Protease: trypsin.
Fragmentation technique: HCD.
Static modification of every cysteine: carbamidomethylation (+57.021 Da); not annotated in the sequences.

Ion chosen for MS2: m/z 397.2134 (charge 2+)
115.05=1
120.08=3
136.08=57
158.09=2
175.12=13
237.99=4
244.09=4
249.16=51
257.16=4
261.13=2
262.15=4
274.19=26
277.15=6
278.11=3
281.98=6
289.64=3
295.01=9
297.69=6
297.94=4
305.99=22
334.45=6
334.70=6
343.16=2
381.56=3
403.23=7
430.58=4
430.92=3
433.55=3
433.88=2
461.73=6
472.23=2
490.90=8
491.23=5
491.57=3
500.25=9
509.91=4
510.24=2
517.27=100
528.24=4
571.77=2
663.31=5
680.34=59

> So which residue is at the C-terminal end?
Arginine (R).

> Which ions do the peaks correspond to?
517.27 y4
680.34 y5
136.08 immonium Y
249.16 a2
274.19 y2
175.12 y1
500.25 y4-NH3
403.23 y3
277.15 b2
663.31 y5-NH3
244.09 int(NE)
257.16 y2-NH3
278.11 int(YN)
343.16 int(NEV)
158.09 y1-NH3

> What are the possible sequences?
LYNEVR
Confidence: 99%

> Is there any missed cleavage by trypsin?
No.

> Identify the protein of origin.
Protein arginine N-methyltransferase 5 (PRMT5, O14744), residues 480 to 485.

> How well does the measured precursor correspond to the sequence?
The theoretical value, m/z 397.2138, yields a relative error of -1.0 ppm.

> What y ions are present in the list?
y1, y2, y3, y4 and y5.